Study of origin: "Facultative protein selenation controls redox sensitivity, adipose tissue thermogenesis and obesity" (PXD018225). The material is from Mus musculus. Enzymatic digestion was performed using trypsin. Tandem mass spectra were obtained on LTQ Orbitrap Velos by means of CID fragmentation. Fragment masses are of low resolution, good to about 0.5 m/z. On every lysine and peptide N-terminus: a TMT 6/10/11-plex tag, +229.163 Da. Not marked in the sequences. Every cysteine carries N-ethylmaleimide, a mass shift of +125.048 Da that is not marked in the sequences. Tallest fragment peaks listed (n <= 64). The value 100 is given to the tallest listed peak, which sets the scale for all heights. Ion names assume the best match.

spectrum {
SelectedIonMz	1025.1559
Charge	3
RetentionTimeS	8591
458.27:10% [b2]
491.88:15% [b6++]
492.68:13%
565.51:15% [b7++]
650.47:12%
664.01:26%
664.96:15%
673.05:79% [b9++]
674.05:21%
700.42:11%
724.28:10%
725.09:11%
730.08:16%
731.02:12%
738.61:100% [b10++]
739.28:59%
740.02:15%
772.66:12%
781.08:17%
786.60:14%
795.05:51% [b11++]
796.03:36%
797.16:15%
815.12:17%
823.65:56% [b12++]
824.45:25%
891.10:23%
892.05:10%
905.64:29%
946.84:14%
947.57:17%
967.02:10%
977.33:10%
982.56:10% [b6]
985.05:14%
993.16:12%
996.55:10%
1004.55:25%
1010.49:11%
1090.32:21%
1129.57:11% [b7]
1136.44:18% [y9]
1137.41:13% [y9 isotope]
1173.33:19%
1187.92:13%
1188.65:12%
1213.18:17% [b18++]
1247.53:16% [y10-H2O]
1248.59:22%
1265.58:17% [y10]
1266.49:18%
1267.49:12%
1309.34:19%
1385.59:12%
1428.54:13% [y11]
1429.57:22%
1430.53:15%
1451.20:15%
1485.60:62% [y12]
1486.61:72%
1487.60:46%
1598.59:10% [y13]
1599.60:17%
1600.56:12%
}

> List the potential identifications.
LDWSHNFTNMLGYT(fo)DPQFTELMR (85%)

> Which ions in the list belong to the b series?
b2, b6, b7, b9, b10, b11, b12 and b18.

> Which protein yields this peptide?
Citrate synthase, mitochondrial (Cs, Q9CZU6), residues 234 to 256; the same sequence is also encoded elsewhere (other genes: 1).

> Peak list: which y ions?
y9, y10, y11, y12 and y13.